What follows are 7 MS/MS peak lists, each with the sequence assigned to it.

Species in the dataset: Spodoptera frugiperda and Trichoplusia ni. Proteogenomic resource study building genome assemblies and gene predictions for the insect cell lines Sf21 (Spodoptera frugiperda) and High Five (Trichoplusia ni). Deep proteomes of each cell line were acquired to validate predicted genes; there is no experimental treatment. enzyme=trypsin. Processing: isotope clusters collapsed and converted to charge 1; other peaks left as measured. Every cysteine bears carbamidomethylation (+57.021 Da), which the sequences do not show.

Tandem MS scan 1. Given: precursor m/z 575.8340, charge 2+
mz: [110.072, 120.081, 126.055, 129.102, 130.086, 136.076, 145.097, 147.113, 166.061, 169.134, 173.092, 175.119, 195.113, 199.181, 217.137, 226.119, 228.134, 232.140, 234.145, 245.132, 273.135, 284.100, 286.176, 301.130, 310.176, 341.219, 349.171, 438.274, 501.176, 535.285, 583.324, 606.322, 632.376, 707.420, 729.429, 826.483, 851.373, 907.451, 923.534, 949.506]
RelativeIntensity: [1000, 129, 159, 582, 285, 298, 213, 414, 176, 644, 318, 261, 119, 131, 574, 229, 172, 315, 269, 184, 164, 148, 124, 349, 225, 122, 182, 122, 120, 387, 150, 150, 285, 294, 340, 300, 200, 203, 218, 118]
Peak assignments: 147.113: y1, 341.219: y3, 438.274: y4, 632.376: y6, 729.429: y7, 826.483: y8, 923.534: y9, 228.134: b2, 129.102: y1-H2O, 130.086: y1-NH3, 583.324: internal PPPPPP
Top hit: LNPPPPPPPPK
Confidence in the match: very high
Precursor mass error: -1.0 ppm
Backbone bonds with an ion: 7 of 10
Precursor neutral mass: 1149.653 Da

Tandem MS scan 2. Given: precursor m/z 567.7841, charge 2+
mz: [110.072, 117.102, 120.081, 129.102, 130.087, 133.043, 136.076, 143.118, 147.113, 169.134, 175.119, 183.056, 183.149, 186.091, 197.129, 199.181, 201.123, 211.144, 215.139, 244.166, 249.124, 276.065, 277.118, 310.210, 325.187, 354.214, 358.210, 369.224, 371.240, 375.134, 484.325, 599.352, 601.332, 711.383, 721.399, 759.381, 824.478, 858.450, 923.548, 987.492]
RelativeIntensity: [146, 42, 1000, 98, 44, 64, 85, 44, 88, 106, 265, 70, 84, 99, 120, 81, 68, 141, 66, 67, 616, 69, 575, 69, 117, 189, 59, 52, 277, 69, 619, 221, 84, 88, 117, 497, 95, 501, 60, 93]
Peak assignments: 175.119: y1, 371.240: y3, 484.325: y4, 599.352: y5, 759.381: y6, 858.450: y7, 987.492: y8, 277.118: b2, 354.214: y3-NH3, 249.124: a2, 169.134: internal PV-CO, 183.149: internal LP-CO, 197.129: internal PV, 211.144: internal LP, 276.065: internal CD, 310.210: internal LPV, 375.134: internal VCD, 120.081: imm F, 133.043: imm C(cam)
Top hit: FEVCDLPVR
Confidence in the match: very high
Precursor mass error: -0.2 ppm
Backbone bonds with an ion: 7 of 8
Precursor neutral mass: 1133.554 Da

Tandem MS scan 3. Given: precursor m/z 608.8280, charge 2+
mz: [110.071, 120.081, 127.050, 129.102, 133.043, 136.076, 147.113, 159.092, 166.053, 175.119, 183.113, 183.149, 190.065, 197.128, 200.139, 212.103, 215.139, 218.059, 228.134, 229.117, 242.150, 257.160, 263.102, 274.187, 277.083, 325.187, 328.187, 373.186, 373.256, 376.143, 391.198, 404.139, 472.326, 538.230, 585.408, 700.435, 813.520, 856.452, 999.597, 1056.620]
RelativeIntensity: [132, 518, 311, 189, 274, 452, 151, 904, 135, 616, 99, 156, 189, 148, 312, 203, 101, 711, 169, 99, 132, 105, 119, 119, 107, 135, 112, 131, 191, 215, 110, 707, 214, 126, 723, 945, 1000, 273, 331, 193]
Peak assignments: 175.119: y1, 274.187: y2, 373.256: y3, 472.326: y4, 585.408: y5, 700.435: y6, 813.520: y7, 999.597: y8, 1056.620: y9, 218.059: b2, 404.139: b3, 257.160: y2-NH3, 133.043: a1, 190.065: a2, 376.143: a3, 229.117: internal LD, 328.187: internal DLV, 159.092: imm W
Top hit: CGWLDLVVVR
Confidence in the match: very high
Precursor mass error: -1.6 ppm
Backbone bonds with an ion: 9 of 9
Precursor neutral mass: 1215.641 Da

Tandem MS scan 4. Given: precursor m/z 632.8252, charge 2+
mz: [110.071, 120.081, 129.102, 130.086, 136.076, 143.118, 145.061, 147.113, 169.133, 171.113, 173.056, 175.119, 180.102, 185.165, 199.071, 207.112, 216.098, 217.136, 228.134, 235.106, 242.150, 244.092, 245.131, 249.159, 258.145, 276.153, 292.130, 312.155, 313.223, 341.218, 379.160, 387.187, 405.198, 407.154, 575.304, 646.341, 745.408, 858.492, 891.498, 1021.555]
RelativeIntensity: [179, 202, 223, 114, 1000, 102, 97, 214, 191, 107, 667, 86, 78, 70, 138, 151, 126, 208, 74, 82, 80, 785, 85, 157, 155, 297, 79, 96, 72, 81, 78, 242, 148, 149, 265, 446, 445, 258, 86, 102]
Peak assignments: 147.113: y1, 276.153: y2, 405.198: y3, 575.304: y5, 646.341: y6, 745.408: y7, 858.492: y8, 1021.555: y9, 173.056: b2, 244.092: b3, 407.154: b4, 129.102: y1-H2O, 130.086: y1-NH3, 258.145: y2-H2O, 387.187: y3-H2O, 145.061: a2, 216.098: a3, 379.160: a4, 143.118: internal VA-CO, 171.113: internal VA, 207.112: internal AY-CO, 228.134: internal VAG, 235.106: internal AY, 242.150: internal AGI, 292.130: internal GAY, 341.218: internal LVAG, 136.076: imm Y
Top hit: DGAYLVAGIEEK
Confidence in the match: very high
Precursor mass error: +0.9 ppm
Backbone bonds with an ion: 9 of 11
Precursor neutral mass: 1263.636 Da

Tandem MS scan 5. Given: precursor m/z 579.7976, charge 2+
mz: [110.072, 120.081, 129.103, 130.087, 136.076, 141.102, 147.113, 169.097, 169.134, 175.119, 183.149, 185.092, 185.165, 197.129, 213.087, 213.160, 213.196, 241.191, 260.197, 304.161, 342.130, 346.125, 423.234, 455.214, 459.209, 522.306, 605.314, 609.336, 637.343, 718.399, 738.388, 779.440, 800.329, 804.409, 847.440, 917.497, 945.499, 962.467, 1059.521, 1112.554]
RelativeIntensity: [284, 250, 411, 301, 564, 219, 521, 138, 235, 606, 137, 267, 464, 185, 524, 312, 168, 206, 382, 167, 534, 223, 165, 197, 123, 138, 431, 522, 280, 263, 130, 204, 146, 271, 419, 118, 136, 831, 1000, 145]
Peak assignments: 147.113: y1, 260.197: y2, 605.314: y5, 718.399: y6, 847.440: y7, 962.467: y8, 1059.521: y9, 197.129: b2, 129.103: y1-H2O, 130.087: y1-NH3, 169.134: a2, 342.130: internal PDE, 346.125: internal SEE, 455.214: internal PDEI, 459.209: internal EISE
Top hit: VPDEISEEIK
Confidence in the match: very high
Precursor mass error: -0.8 ppm
Backbone bonds with an ion: 7 of 9
Precursor neutral mass: 1157.581 Da

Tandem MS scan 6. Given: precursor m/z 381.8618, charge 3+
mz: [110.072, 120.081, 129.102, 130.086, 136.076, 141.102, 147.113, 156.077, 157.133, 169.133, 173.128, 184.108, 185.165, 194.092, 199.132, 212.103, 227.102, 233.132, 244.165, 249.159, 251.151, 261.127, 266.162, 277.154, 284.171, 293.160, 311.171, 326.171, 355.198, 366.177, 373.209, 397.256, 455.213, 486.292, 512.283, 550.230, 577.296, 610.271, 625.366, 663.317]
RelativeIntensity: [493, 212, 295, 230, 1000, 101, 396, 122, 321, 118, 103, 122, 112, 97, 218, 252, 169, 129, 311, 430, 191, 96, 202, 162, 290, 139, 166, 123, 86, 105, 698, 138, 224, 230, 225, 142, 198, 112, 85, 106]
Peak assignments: 147.113: y1, 284.171: y2, 397.256: y3, 199.132: y3++, 512.283: y4, 625.366: y5, 261.127: b2, 129.102: y1-H2O, 130.086: y1-NH3, 266.162: y2-H2O, 326.171: b3-CH4SO, 455.213: b4-CH4SO, 233.132: a2, 366.177: internal DLH, 110.072: imm H
Top hit: M[Oxidation]LEELDLHK
Confidence in the match: very high
Precursor mass error: -0.5 ppm
Backbone bonds with an ion: 6 of 8
Precursor neutral mass: 1142.564 Da

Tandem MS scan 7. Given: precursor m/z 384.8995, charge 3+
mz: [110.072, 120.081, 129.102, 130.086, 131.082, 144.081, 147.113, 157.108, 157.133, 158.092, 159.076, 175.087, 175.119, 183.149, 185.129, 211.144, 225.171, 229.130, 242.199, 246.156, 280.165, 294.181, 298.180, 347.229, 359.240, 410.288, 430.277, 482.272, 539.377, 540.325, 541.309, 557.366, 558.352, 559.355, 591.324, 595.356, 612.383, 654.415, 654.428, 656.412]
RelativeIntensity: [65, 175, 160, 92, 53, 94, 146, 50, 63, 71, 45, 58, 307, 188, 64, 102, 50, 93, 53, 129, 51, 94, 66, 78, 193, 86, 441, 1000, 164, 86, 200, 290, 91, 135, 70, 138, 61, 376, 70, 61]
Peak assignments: 175.119: y1, 246.156: y2, 359.240: y3, 430.277: y4, 482.272: b4, 595.356: b5, 298.180: b5++, 157.108: y1-H2O, 158.092: y1-NH3, 229.130: y2-NH3, 541.309: y5-NH3, 242.199: a2, 157.133: internal AL-CO, 183.149: internal IP-CO, 185.129: internal AL, 211.144: internal IP
Top hit: RIPDLQALAR
Confidence in the match: very high
Precursor mass error: -0.7 ppm
Backbone bonds with an ion: 6 of 9
Precursor neutral mass: 1151.677 Da